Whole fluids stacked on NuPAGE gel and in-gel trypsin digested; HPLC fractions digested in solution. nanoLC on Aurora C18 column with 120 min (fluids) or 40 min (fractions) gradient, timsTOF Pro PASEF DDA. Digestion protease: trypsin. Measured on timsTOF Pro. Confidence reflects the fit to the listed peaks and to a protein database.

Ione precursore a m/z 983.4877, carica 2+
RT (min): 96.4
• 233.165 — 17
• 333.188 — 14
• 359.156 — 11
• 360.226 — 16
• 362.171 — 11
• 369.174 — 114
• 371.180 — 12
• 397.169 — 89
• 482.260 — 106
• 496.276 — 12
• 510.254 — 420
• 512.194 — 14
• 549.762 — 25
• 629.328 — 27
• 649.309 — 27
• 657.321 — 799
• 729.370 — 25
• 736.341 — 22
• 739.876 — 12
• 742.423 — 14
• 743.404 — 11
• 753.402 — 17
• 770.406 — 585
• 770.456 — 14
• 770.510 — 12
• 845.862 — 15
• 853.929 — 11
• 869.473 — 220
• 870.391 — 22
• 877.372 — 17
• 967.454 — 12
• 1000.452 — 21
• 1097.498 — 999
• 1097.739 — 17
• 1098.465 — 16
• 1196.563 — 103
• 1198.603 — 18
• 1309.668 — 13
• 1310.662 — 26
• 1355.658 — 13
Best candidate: [Gln->pyro-Glu]-QGDLIFLVPYTSC[Carbamidomethyl]GVTGR [almost certain]
Molecular formula: C88H136N22O27S
Calculated mass: 1964.9666 Da
Order not shown by the fragments: Q1-L4, Y10-T11, C13-V15, T16-R18
Assignments:
333.19  y3+
360.23  internal-FLV
362.17  internal-PYT
369.17  a4+
397.17  b4+
482.26  a5+
510.25  b5+
629.33  a6+
649.31  y6+
657.32  b6+
736.34  y7+
770.41  b7+
869.47  b8+
1000.45  y9+
1097.50  y10+
1196.56  y11+
1309.67  y12+